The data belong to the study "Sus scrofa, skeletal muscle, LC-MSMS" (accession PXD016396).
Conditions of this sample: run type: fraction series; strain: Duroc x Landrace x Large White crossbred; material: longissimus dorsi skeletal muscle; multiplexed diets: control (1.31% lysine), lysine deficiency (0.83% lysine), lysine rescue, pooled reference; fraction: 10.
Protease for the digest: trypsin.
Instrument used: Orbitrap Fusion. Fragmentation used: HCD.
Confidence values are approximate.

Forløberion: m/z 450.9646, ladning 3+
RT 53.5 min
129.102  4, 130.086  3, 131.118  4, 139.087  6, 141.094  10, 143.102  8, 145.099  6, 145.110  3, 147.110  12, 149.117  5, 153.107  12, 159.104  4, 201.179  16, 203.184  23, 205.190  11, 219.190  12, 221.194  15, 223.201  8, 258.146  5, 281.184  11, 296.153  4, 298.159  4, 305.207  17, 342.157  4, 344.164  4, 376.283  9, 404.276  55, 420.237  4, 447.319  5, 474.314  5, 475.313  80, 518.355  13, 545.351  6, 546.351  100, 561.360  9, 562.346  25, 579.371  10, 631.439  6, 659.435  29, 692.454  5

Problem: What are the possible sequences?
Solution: [iTRAQ8plex]-VAALLQK[iTRAQ8plex]
Probability: 0.98

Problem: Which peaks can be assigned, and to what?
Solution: [(546.35, "b3"), (475.31, "b2"), (404.28, "b1"), (659.44, "b4"), (562.35, "y2-NH3"), (305.21, "intact tag"), (518.36, "a3"), (579.37, "y2"), (561.36, "y2-H2O"), (376.28, "a1"), (631.44, "a4"), (692.45, "y3"), (447.32, "a2"), (474.31, "y6²⁺")]

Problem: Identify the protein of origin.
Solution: Bleomycin hydrolase (A0A481BM67), residues 129 to 135; number of other genes with the same peptide: 2.

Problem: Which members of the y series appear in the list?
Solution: y2, y3 and y6.

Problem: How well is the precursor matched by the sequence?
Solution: The mass error is -10.1 ppm, as the calculated m/z is 450.9691.